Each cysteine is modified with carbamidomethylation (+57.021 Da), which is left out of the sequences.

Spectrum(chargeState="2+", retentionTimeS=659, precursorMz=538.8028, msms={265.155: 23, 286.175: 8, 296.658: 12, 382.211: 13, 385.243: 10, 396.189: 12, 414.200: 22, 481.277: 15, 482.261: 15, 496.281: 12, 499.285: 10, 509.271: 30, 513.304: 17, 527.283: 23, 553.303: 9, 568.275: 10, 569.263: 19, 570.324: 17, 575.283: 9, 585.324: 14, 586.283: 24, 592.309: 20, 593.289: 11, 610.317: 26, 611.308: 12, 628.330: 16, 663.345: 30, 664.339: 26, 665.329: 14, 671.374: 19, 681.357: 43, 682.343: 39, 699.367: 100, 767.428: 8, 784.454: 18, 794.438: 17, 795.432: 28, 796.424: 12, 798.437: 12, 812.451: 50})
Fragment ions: y2 (265.155), b4 (414.200), b5 (527.283), b6 (628.330), b7 (699.367), b8 (812.451), b4-18 (396.189), b5-18 (509.271), b6-18 (610.317), b6-17 (611.308), b7-18 (681.357), b7-17 (682.343), b8-18 (794.438), b8-17 (795.432), a5 (499.285), a7 (671.374), a8 (784.454), internal-ITA (286.175), internal-TALV (385.243)
Candidate: EGINITALVF, probability 99%
Mods: none | Formula: C50H81N11O15 | Theoretical neutral mass: 1075.5914 Da | Precursor mass error: -0.3 ppm | Intensity explained: 61% | From protein: Beta-xylanase (Cthe_1838, A3DGI0) | Species: Acetivibrio thermocellus | Cleavage: one end was not made by the enzyme

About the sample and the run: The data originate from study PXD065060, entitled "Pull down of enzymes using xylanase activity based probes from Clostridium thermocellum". Sample source (organism): Acetivibrio thermocellus DSM 2360. Activity-based probe pull-down of xylanases from Clostridium thermocellum secretome grown on cellobiose. Secretomes were reacted with biotinylated probes 1-6-Bio or DMSO control, enriched on streptavidin beads and analysed by quantitative proteomics. Conditions of this sample: strain: DSM 2360; material: secretome; medium: MTC medium with cellobiose. Enzyme used for proteolysis: trypsin. Run on timsTOF HT.